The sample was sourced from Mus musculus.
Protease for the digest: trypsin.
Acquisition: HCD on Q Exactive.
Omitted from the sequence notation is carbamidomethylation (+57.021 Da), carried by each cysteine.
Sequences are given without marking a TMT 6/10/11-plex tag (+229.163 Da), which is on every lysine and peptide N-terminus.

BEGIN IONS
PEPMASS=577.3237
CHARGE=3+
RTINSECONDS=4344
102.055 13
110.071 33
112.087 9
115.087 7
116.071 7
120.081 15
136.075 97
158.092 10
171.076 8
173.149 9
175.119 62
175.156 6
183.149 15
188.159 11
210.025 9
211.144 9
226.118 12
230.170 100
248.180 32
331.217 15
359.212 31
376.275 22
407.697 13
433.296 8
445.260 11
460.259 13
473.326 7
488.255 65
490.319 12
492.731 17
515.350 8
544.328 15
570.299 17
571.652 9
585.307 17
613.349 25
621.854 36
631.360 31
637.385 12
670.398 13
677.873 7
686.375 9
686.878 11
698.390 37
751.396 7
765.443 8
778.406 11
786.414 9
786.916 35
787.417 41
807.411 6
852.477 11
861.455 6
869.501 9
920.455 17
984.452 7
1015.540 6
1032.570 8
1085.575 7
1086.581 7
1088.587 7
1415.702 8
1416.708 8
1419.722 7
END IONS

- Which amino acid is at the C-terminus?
  The residue is arginine (R).

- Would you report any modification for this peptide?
  No modifications to list.

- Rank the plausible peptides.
  EEPLYSSYKR (98%)

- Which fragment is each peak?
  102.06: imm(E) | 112.09: imm(R-NH3) | 136.08: imm(Y) | 158.09: y1-NH3+ | 175.12: y1+ | 183.15: int PL-CO | 211.14: int PL | 230.17: whole tag | 331.22: a1+ | 359.21: b1+ | 460.26: a2+ | 488.26: b2+ | 515.35: y2-NH3+ | 585.31: b3+ | 621.85: y8++ | 670.40: a4+ | 686.38: y9++ | 686.88: y9++ M+1 | 698.39: b4+ | 765.44: y4-NH3+ | 852.48: y5-NH3+ | 861.46: b5+ | 869.50: y5+ | 1015.54: y6-NH3+ | 1032.57: y6+

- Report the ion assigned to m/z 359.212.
  m/z 359.212 represents b1+, namely the first residue (E), charge 1+.

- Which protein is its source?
  Anoctamin-10 (Ano10, Q8BH79), residues 301 to 310.